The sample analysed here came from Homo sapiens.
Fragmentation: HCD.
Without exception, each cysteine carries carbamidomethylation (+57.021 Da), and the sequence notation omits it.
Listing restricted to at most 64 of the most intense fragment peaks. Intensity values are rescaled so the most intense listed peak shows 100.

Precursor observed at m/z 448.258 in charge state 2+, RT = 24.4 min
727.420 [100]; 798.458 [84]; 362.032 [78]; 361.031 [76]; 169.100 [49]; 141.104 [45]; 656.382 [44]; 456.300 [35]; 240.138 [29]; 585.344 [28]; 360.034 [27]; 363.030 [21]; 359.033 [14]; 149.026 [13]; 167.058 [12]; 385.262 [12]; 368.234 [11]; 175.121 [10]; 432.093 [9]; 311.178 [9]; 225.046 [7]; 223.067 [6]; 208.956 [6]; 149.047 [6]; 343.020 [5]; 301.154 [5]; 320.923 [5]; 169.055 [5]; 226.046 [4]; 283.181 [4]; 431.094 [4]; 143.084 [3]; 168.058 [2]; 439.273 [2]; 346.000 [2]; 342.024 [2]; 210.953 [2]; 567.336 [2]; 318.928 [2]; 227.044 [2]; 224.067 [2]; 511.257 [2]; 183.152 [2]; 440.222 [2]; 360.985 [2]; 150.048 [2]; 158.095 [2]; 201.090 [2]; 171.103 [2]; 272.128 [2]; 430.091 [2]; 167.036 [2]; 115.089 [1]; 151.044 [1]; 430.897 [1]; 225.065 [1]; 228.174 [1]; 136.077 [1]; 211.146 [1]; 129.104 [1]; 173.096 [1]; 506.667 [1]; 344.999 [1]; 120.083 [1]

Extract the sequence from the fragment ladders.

Precursor: m/z 448.258; charge: 2+; neutral mass: 894.501 Da.

y series read C-terminus first; origin at water plus a proton (19.018):
y1 175.121: +156.103 = R
y3 385.262: +210.141 = maybe L/I + P; order not shown
y4 456.300: +71.038 = A
y5 585.344: +129.044 = E
y6 656.382: +71.038 = A
y7 727.420: +71.038 = A
y8 798.458: +71.038 = A
From: last y ion; to: whole peptide (MH+); difference: 97.05 = P

b ladder, read from the N-terminal end, beginning with a proton (1.007):
b2 169.100: +168.093 = maybe A + P; order not shown
b3 240.138: +71.038 = A
b4 311.178: +71.040 = A
b5 440.222: +129.044 = E
b6 511.257: +71.035 = A
From the end of the b ladder to the whole peptide (MH+, less water): 366.24 = an unread stretch

Reading, N- to C-terminus: PAAAEA[210.141 Da]R (unresolved stretches are given as masses).

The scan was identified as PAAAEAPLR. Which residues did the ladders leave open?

210.141 Da is PL, whose residues add up to 210.137.
The peptide's calculated mass is 894.492 Da.

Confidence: 0.99
What each peak is:
115.089: internal AA-28
141.104: a(2)
143.084: internal AA
158.095: y(1)-17
169.100: b(2)
173.096: internal AE-28
175.121: y(1)
183.152: internal PL-28
201.090: internal AE
211.146: internal PL
240.138: b(3)
272.128: internal AAE
283.181: a(4)
311.178: b(4)
368.234: y(3)-17
385.262: y(3)
439.273: y(4)-17
440.222: b(5)
456.300: y(4)
511.257: b(6)
567.336: y(5)-18
585.344: y(5)
656.382: y(6)
727.420: y(7)
798.458: y(8)